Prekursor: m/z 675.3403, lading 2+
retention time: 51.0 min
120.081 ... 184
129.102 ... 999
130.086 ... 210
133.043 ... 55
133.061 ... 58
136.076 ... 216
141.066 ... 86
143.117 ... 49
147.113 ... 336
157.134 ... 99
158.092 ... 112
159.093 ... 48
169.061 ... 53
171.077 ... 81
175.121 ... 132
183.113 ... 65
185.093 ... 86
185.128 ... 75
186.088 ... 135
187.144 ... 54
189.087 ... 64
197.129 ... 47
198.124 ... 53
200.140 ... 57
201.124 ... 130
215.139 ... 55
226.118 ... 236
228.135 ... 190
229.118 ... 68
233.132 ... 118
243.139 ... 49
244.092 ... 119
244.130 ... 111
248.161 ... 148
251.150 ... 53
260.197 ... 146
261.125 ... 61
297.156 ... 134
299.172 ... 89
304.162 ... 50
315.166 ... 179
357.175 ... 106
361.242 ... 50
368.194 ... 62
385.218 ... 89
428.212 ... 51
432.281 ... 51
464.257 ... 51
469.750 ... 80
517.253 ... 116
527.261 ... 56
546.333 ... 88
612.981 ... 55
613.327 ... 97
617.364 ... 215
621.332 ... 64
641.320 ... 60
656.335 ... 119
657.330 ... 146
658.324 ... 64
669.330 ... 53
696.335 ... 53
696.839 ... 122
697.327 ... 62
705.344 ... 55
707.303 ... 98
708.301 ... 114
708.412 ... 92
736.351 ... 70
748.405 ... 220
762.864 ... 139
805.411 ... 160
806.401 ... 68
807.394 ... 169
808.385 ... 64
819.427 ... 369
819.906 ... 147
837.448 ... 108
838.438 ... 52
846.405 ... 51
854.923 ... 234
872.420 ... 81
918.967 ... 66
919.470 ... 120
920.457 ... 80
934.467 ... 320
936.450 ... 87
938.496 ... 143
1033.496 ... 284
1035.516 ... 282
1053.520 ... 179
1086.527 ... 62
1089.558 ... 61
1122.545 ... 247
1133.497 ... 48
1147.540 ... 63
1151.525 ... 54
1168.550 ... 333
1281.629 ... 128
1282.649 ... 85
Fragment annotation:
129.102  y1-H2O
130.086  y1-NH3
147.113  y1
200.140  a3
228.135  b3
248.161  y2
297.156  b4-H2O
299.172  internal-NAI
315.166  b4
361.242  y3
432.281  y4
546.333  y5
617.364  y6
748.405  y7
934.467  y9
1035.516  y10
1122.545  y11
Sequences that fit:
1. GGLSTN[Deamidated]AMANAITK (prob. 0.99)
Elemental formula: C55H96N16O21S; Cleavages seen: 10 of 13; Neutral mass: 1348.666 Da; Order not fixed by the main ion series: G1-L3, N6-A7

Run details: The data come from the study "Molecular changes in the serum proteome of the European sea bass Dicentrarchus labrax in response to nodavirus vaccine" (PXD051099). Sample source (organism): Dicentrarchus labrax. Sample conditions: material: blood serum. The proteins had been digested by trypsin. The measurements were made on Orbitrap Exploris 480.